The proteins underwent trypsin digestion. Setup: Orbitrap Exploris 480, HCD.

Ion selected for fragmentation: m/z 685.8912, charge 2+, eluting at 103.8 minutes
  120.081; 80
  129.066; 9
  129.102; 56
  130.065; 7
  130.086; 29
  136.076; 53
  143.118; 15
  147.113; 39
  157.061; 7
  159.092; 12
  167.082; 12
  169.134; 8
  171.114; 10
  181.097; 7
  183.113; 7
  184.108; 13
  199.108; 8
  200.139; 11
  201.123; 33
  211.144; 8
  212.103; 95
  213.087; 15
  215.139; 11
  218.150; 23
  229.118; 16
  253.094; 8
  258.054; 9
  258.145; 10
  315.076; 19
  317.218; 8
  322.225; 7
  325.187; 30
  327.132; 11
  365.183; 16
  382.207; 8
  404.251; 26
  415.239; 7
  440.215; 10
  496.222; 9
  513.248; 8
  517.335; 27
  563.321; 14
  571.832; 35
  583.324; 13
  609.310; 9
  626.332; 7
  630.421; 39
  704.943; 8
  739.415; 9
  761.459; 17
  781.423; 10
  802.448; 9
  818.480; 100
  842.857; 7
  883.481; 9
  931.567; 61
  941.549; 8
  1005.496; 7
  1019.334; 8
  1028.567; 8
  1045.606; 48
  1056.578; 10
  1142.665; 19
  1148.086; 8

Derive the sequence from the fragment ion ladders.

Charge 2+ and m/z 685.8912 put the neutral mass of the precursor at 1369.768 Da.

Start at 19.018 (water plus a proton) and follow the y series from the C-terminus:
y1 147.113: +128.095 = K
y2 218.150: +71.037 = A
y3 317.218: +99.068 = V
y4 404.251: +87.033 = S
y5 517.335: +113.084 = L/I
y6 630.421: +113.086 = L/I
y7 761.459: +131.038 = M
y8 818.480: +57.021 = G
y9 931.567: +113.087 = L/I
y10 1045.606: +114.039 = N
y11 1142.665: +97.059 = P
The gap from the last y ion to the whole peptide (MH+) is 228.11, which corresponds to a gap consistent with D + L/I, or E + V, or M + P

b series, N-terminal residue first, counted from a proton (1.007):
b2 229.118: +228.111 = a gap consistent with D + L/I, or E + V, or M + P
b4 440.215: +211.097 = a gap consistent with N + P

These steps get as far as [gap 228.111]PNLGMLLSVAK, leaving the gaps open. I and L are not distinguished.

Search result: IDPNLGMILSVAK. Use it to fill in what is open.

- ID: calculated 228.111, observed 228.111
The whole peptide comes to 1369.764 Da, against 1369.768 measured.

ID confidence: almost certain
Marked peaks: y1-18 129.10 | y1-17 130.09 | int. LG-28 143.12 | y1 147.11 | int. LG 171.11 | int. PN-28 184.11 | y2-18 200.14 | a2 201.12 | int. PN 212.10 | int. DP 213.09 | y2 218.15 | b2 229.12 | int. SVA 258.15 | y3 317.22 | int. PNL 325.19 | int. DPN 327.13 | int. PNLG 382.21 | y4 404.25 | int. LGMI 415.24 | b4 440.22 | int. PNLGM 513.25 | y5 517.34 | y11-17^2+ 563.32 | y11^2+ 571.83 | int. PNLGMI 626.33 | y6 630.42 | y7 761.46 | y8 818.48 | y9 931.57 | y10 1045.61 | y11 1142.67